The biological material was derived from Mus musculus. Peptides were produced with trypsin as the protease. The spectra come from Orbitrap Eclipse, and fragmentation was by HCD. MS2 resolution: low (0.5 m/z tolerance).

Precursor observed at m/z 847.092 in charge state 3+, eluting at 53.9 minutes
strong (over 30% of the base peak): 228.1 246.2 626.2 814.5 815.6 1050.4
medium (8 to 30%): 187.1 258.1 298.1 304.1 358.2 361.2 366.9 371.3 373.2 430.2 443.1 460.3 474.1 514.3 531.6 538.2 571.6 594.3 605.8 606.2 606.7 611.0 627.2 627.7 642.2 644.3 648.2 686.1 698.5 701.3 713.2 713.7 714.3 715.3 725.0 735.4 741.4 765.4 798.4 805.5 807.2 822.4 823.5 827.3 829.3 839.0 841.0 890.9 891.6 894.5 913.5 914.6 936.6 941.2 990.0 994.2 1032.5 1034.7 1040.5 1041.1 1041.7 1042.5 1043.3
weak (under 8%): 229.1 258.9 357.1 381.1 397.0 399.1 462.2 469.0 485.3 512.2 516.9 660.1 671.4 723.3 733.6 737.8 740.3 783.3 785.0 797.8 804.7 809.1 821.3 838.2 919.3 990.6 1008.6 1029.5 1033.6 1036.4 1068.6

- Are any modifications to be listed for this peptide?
  Negative.

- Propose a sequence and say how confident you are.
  {"GEAMATVVKPEESPAEVTSPVGPEK": 0.99}

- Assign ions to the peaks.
  187.1 [b2]; 258.1 [b3]; 373.2 [y3]; 430.2 [y4]; 460.3 [b5]; 512.2 [y5-NH3]; 605.8 [y12²⁺]; 626.2 [y6]; 741.4 [b8-H2O]; 814.5 [y8]; 890.9 [y17²⁺]; 913.5 [y9]; 914.6 [y9 iso1]; 990.0 [y19²⁺]; 1040.5 [y20²⁺]; 1042.5 [y10]